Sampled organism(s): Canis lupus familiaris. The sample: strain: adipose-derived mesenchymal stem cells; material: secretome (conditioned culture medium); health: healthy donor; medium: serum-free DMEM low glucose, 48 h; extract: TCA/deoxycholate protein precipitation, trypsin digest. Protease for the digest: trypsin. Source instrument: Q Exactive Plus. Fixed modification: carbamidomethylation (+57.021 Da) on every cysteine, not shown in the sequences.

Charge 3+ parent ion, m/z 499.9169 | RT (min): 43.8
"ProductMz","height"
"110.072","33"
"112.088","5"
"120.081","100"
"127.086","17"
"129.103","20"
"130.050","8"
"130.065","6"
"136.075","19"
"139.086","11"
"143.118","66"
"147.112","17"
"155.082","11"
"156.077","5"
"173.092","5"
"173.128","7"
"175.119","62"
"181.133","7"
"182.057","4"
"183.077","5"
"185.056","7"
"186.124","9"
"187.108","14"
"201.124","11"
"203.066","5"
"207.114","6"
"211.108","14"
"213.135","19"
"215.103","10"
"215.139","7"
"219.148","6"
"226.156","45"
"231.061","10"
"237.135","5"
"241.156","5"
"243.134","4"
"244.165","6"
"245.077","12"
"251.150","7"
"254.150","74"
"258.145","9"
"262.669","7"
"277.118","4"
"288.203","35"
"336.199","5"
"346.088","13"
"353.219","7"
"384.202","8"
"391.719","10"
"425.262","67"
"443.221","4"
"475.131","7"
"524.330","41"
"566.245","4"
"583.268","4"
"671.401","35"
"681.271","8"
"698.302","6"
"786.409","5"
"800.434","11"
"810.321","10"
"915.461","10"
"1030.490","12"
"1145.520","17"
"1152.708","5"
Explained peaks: 110.072 H immonium, 112.088 R-NH3 immonium, 120.081 F immonium, 175.119 y1, 187.108 VD-CO internal, 203.066 DD-CO internal, 213.135 y3 2+, 215.103 VD internal, 226.156 a2, 231.061 DD internal, 237.135 VH internal, 245.077 DE internal, 251.150 HL internal, 254.150 b2, 262.669 y4 2+, 277.118 EF internal, 288.203 y2, 336.199 y5 2+, 346.088 DDD internal, 353.219 b3, 384.202 FVH internal, 391.719 y6-H2O 2+, 425.262 y3, 475.131 DDDE internal, 524.330 y4, 566.245 b5-NH3, 583.268 b5, 671.401 y5, 681.271 b6-NH3, 698.302 b6, 800.434 y6, 810.321 b7-NH3, 915.461 y7, 1030.490 y8, 1145.520 y9
Sequence: [Delta:H(2)C(2)]-VQVDDDEFVHLR
Confidence: 0.90
Modifications: an acetaldehyde adduct on the N-terminus; Calculated monoisotopic mass: 1496.7260 Da; Matched intensity: 70%; Cleavages seen: 10 of 11; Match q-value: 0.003; Protein: Cystatin B (CSTB, A0A8C0PP51); Order taken from the database: V1-Q2